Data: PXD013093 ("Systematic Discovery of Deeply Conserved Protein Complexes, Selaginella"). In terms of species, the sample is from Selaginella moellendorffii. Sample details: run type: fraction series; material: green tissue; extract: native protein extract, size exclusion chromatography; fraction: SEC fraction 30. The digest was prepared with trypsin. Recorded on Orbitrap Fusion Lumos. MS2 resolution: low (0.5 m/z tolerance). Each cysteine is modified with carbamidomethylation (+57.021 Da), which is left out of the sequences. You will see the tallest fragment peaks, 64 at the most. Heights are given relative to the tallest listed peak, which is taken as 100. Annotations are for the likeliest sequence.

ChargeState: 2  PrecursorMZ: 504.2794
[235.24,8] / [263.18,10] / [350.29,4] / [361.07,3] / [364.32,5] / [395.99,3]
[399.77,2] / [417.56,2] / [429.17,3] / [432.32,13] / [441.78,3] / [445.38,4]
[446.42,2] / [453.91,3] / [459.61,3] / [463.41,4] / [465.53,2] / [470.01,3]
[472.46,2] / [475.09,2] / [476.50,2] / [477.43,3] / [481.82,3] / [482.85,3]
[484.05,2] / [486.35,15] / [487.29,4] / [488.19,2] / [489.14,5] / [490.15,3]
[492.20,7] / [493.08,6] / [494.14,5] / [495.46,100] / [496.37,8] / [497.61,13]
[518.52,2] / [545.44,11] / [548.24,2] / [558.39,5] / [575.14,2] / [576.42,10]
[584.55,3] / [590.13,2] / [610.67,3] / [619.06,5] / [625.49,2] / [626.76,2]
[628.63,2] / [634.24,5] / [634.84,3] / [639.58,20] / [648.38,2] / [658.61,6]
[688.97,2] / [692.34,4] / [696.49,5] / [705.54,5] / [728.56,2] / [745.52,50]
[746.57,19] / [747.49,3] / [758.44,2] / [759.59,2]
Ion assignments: 432.32 is y3; 545.44 is y4; 745.52 is y6; 263.18 is b2; 350.29 is b3; 463.41 is b4; 576.42 is b5; 705.54 is b6; 445.38 is b4-H2O; 558.39 is b5-H2O; 235.24 is a2; 495.46 is prec-H2O(2+); 746.57 is y6 iso1
Interpretation: VYSLIEQR, probability 99%
Monoisotopic mass: 1006.5447 Da | Mass error: -0.5 ppm | Intensity explained: 55% | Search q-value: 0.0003 | From protein: DUF1995 domain-containing protein (SELMODRAFT_429956, D8T7W0) | Species: Selaginella moellendorffii